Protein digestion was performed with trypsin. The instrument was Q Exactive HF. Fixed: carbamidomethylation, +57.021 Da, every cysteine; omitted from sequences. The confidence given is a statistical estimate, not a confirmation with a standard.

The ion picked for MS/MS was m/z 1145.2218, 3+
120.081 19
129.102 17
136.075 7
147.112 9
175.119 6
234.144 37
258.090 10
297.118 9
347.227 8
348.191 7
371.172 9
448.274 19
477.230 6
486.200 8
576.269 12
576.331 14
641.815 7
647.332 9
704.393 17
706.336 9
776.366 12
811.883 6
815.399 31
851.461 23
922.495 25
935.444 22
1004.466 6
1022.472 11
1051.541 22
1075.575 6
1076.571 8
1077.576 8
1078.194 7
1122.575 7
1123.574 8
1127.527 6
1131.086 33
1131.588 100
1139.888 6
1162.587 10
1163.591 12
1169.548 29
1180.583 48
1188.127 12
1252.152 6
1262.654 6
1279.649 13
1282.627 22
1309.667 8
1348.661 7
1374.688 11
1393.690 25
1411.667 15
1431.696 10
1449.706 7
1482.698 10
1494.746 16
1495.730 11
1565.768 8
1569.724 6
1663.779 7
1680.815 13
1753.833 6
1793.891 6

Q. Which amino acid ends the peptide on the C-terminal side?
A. Lysine (K).

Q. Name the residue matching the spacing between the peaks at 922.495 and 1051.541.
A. Subtraction gives 129.046, which matches the residue mass of glutamate (E) (129.043).

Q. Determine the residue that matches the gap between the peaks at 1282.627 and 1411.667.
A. It works out to 129.040, which fits glutamate (E) (residue mass 129.043).

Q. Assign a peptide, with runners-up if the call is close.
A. {"KYAEENSLSFIEASALDATNVEEAFQQTISK": "99%"}

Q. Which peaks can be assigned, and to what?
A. y10 at 1180.583; y2 at 234.144; b10 at 1169.548; y12 at 1393.690; y8 at 922.495; y7 at 851.461; b8 at 935.444; y9 at 1051.541; b11 at 1282.627; imm F at 120.081; y4 at 448.274; y6 at 704.393; y1-H2O at 129.102; y13 at 1494.746; b12 at 1411.667; y5 at 576.331; y15 at 1680.815; y11 at 1279.649; y10-H2O 13C at 1163.591; b14-H2O(2+) at 776.366; b10-H2O(2+) at 576.269; b9 at 1022.472; b13 at 1482.698; y10-H2O at 1162.587; b12(2+) at 706.336; y1 at 147.112; y14 at 1565.768; y3 at 347.227; y15-NH3 at 1663.779; imm Y at 136.075; internal LSF at 348.191; b11(2+) at 641.815; b15-H2O(2+) at 811.883; internal SFIE at 477.230; y16 at 1793.891; b9-H2O at 1004.466; b21(2+) at 1127.527; b16 at 1753.833; b14 at 1569.724

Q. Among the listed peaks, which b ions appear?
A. b8, b9, b10, b11, b12, b13, b14, b16 and b21.